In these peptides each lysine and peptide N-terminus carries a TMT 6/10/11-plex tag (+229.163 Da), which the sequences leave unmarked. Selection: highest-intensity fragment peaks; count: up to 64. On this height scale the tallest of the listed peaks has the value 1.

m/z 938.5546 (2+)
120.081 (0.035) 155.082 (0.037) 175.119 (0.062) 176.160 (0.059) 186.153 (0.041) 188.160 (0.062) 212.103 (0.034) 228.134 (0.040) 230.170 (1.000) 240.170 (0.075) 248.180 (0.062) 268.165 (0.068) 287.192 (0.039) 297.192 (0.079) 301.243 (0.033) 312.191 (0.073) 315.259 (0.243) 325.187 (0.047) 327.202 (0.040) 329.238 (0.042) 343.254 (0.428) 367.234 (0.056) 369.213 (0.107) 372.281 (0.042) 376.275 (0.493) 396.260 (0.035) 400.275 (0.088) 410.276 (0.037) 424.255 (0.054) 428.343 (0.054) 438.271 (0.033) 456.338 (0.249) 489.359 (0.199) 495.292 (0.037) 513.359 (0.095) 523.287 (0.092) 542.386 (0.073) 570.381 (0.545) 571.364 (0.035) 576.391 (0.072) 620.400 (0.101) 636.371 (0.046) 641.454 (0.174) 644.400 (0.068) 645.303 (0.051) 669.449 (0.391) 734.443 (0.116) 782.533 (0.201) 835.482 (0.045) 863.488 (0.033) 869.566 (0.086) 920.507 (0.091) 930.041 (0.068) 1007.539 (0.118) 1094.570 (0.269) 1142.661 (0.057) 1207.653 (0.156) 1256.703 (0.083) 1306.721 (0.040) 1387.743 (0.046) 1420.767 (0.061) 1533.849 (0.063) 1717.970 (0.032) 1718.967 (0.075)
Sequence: LLNVISSGENMLK
Assignment confidence: almost certain
Not ruled out: none found
Mods: only the fixed ones
Molecular formula: C77[13C]8H148N18[15N]2O24S
Calculated mass: 1875.0905 Da
Share of listed intensity explained: 74%
Bonds covered: 12 of 12
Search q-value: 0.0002
Measured neutral mass: 1875.095 Da
Order taken from the database: none
Peak assignments:
- 376.275: y1
- 489.359: y2
- 620.400: y3
- 734.443: y4
- 863.488: y5
- 920.507: y6
- 1007.539: y7
- 1094.570: y8
- 1207.653: y9
- 1306.721: y10
- 1420.767: y11
- 1533.849: y12
- 343.254: b1
- 456.338: b2
- 570.381: b3
- 669.449: b4
- 782.533: b5
- 869.566: b6
- 1142.661: b9
- 1256.703: b10
- 1387.743: b11
- 315.259: a1
- 428.343: a2
- 542.386: a3
- 641.454: a4
- 930.041: precursor-NH3^2
- 228.134: internal LN
- 327.202: internal LNV
- 230.170: intact tag

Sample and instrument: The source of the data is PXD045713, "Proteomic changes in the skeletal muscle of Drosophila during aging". This one is from Drosophila melanogaster. Sample details: run type: fraction series; strain: w1118; material: thorax (skeletal muscle), male; mixed conditions: age 1 week and 8 weeks; fraction: 15. The proteins underwent trypsin digestion. The instrument was Orbitrap Fusion, and the fragmentation method was HCD.